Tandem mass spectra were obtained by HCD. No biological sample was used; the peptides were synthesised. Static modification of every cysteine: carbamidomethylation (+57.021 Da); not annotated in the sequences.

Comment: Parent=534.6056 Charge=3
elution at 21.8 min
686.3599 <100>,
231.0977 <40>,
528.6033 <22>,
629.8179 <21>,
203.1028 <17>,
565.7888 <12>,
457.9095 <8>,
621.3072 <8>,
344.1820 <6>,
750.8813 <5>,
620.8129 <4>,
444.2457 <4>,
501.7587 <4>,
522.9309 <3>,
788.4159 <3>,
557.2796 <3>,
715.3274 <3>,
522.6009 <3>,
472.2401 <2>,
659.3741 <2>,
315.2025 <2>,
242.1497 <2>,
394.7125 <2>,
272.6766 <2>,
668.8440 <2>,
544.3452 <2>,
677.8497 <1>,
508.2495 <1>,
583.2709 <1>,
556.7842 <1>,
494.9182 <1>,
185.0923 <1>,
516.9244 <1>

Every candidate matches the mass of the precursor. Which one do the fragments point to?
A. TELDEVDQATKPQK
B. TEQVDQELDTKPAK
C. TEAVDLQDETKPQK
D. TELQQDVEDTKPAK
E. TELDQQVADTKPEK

Pick D, TELQQDVEDTKPAK. The matched b and y ions number 5 for A, 7 for B, 3 for C, 16 for D and 9 for E.

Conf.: 99%
Fragment matches:
- 315.20: y3
- 544.35: y5
- 272.68: y5^2
- 659.37: y6
- 788.42: y7
- 394.71: y7^2
- 444.25: y8^2
- 501.76: y9^2
- 565.79: y10^2
- 629.82: y11^2
- 686.36: y12^2
- 457.91: y12^3
- 750.88: y13^2
- 231.10: b2
- 344.18: b3
- 472.24: b4
- 715.33: b6
- 556.78: y10-H2O^2
- 557.28: y10-NH3^2
- 620.81: y11-H2O^2
- 621.31: y11-NH3^2
- 677.85: y12-NH3^2
- 583.27: b5-NH3
- 203.10: a2
- 528.60: precursor-H2O^3
- 242.15: internal LQ